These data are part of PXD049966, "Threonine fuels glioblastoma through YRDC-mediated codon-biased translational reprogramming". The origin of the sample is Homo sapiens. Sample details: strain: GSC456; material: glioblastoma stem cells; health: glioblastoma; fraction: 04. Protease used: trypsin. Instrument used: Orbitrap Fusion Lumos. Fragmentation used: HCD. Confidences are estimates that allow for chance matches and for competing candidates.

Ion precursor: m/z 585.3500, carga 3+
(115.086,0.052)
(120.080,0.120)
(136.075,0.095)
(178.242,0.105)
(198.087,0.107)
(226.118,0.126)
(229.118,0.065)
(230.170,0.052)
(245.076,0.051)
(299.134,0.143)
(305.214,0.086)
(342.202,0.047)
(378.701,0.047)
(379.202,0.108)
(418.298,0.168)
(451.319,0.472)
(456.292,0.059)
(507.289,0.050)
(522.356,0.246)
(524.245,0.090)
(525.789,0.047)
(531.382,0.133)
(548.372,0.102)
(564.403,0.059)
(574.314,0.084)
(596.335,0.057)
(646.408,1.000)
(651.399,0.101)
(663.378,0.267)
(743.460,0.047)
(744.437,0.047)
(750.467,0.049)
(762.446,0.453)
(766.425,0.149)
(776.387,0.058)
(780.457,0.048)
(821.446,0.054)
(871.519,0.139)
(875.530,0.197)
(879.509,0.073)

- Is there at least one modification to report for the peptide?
  Yes - a TMTpro tag on the N-terminus, oxidation on W1 and a TMTpro tag on K10.

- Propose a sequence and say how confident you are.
  (tmtpro)-W(ox)VGVILDEAK(tmtpro) [90%]

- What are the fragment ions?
  * 305.214 = cleaved tag
* 342.202 = internal ILD
* 451.319 = y1
* 507.289 = b1
* 522.356 = y2
* 651.399 = y3
* 663.378 = b3
* 744.437 = b4-H2O
* 762.446 = b4
* 766.425 = y4
* 875.530 = b5
* 879.509 = y5

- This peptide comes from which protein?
  Dynactin subunit 1 (DCTN1, Q14203), residues 57 to 66.